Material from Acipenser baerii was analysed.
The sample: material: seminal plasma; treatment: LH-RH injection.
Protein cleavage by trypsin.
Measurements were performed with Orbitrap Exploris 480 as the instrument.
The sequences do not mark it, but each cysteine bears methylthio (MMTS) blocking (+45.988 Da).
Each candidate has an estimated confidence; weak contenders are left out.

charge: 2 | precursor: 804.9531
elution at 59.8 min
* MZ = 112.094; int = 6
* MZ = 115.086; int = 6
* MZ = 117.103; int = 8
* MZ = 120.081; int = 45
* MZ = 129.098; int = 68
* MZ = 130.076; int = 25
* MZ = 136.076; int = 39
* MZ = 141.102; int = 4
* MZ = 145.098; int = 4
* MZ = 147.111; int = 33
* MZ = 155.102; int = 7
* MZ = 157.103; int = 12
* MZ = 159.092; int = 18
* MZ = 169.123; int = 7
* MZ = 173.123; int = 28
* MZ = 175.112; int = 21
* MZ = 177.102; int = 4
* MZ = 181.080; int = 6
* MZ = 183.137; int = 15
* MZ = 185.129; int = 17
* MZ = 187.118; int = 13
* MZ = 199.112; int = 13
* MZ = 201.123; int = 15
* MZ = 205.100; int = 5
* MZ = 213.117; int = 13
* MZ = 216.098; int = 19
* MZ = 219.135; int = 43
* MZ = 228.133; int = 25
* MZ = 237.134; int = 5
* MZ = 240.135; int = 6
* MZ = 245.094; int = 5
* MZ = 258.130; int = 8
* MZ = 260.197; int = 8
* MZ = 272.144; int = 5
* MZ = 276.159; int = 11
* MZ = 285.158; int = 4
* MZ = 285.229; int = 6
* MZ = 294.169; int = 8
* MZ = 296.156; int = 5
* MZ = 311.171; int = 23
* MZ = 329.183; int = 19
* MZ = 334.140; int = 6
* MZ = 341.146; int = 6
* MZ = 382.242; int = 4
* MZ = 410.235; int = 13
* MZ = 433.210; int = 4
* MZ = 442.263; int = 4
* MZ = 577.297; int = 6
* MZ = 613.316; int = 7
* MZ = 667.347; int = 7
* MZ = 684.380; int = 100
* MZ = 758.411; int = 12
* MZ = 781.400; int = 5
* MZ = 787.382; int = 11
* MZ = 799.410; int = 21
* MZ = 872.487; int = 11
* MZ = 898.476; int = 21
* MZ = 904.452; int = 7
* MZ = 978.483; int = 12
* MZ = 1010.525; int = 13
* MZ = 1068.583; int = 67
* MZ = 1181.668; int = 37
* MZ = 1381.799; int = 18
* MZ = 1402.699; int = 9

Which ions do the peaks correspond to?
228.133 b(2), 311.171 b(3)-H2O, 329.183 b(3), 684.380 y(6), 781.400 y(7)-H2O, 799.410 y(7), 898.476 y(8), 1068.583 y(10), 1181.668 y(11)

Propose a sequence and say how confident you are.
- VQTVLGLVDPNQLGR (almost certain, 99%)

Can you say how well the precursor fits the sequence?
The expected m/z is 804.9570, making the error -4.9 ppm.

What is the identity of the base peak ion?
Identity of m/z 684.380: y(6) - the last 6 residues (PNQLGR), charge 1+.

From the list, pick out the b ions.
b2 and b3.

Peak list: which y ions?
y6, y7, y8, y10 and y11.